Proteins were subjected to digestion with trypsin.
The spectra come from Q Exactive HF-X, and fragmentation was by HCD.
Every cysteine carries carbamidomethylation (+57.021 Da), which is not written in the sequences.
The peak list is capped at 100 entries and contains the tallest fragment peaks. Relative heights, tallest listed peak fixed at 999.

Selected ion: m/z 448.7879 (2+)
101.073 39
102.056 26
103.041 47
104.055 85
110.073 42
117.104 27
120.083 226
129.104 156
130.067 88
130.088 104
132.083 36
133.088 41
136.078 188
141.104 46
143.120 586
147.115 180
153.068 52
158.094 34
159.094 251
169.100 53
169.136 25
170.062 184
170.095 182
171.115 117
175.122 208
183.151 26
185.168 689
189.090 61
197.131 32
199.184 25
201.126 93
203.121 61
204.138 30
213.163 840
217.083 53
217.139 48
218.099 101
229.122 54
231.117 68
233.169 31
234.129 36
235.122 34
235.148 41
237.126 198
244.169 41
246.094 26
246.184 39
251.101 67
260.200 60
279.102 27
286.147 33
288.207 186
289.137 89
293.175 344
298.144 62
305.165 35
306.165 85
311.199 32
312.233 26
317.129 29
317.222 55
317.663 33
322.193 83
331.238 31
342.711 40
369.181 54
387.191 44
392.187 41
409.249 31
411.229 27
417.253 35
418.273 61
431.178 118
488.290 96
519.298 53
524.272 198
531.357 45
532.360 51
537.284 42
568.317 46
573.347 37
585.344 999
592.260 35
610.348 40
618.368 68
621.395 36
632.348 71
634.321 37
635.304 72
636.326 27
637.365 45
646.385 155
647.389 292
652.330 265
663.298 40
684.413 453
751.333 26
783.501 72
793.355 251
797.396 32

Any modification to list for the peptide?
No, nothing to report.

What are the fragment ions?
175.12,y1 +R
288.21,y2 +L
417.25,y3 +E
488.29,y4 +A
585.34,y5 +P
293.18,y5²⁺
684.41,y6 +V
342.71,y6²⁺
213.16,b2 +IV
312.23,b3 +V
158.09,y1-NH3
568.32,y5-NH3
185.17,a2
298.14,internal-PAE
411.23,internal-PAEL
102.06,imm(E)

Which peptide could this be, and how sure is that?
IVVPAELR 0.99

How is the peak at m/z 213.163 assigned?
m/z 213.163 is assigned as b2, that is, the first 2 residues (IV), charge 1+.

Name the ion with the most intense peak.
m/z 585.344, ion y5, the last 5 residues (PAELR), charge 1+.

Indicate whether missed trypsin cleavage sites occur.
There are none.

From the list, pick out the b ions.
b2 and b3.